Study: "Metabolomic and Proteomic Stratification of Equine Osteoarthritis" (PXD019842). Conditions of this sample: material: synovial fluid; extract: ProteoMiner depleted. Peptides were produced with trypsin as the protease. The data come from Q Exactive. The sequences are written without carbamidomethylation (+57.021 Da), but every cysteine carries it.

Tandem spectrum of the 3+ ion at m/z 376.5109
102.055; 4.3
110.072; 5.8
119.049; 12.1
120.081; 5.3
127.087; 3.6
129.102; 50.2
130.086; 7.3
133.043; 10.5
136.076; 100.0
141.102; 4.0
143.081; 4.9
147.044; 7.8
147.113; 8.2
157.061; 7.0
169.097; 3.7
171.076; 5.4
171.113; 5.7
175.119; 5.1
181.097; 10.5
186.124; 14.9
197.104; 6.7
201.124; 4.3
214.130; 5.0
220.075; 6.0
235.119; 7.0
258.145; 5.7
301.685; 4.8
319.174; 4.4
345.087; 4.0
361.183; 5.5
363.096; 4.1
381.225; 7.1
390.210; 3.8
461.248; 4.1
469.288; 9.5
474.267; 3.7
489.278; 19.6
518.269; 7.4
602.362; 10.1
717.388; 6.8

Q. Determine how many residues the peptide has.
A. 9 amino acid residues.

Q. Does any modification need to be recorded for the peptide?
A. No, nothing to report.

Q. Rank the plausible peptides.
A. YCSDIGREK, probability 0.99

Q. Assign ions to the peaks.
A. [(102.055, "Imm-E"), (129.102, "y1-H2O"), (130.086, "y1-NH3"), (133.043, "Imm-C(cam)"), (136.076, "Imm-Y"), (147.113, "y1"), (171.113, "int(IG)"), (214.130, "int(GR)"), (258.145, "y2-H2O"), (301.685, "y5++"), (345.087, "int(CSD-H2O)"), (363.096, "int(CSD)"), (489.278, "y4"), (602.362, "y5"), (717.388, "y6")]

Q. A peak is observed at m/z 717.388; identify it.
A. The peak at m/z 717.388 is assigned to y6, which represents the last 6 residues (DIGREK), charge 1+.